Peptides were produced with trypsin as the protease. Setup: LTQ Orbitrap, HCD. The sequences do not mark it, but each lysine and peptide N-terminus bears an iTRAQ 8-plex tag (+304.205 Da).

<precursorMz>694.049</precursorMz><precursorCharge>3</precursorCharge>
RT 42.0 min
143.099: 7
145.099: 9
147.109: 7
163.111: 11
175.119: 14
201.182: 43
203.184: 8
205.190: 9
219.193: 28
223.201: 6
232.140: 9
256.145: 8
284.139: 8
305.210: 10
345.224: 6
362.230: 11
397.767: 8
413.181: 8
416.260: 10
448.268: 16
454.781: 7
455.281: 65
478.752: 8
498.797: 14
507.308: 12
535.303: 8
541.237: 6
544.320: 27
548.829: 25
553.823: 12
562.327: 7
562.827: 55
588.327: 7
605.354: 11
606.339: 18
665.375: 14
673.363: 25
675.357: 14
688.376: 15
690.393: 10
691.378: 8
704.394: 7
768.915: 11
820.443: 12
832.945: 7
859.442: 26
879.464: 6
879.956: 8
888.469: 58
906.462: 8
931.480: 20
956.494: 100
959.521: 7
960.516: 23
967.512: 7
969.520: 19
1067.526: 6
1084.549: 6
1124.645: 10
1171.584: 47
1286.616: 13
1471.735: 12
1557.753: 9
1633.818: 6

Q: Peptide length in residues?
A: It has 13 residues.

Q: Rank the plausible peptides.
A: GKDSQPWEQALGR, firm

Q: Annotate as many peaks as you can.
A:
175.119 y1
232.140 y2
345.224 y3
416.260 y4
544.320 y5
673.363 y6
859.442 y7
956.494 y8
478.752 y8 2+
1084.549 y9
1171.584 y10
1286.616 y11
362.230 b1
397.767 b2 2+
455.281 b3 2+
498.797 b4 2+
1124.645 b5
562.827 b5 2+
704.394 b7 2+
768.915 b8 2+
832.945 b9 2+
1067.526 y9-NH3
553.823 b5-H2O 2+
688.376 prec-NH3 3+
256.145 internal-PW-CO
284.139 internal-PW
413.181 internal-PWE
541.237 internal-QPWE
305.210 whole tag

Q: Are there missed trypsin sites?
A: 1 skipped, after K2.

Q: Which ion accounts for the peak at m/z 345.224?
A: mz=345.224; ion=y3; description=the last 3 residues (LGR), charge 1+

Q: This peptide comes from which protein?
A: Apolipoprotein E (APOE, Q03247), residues 37 to 49.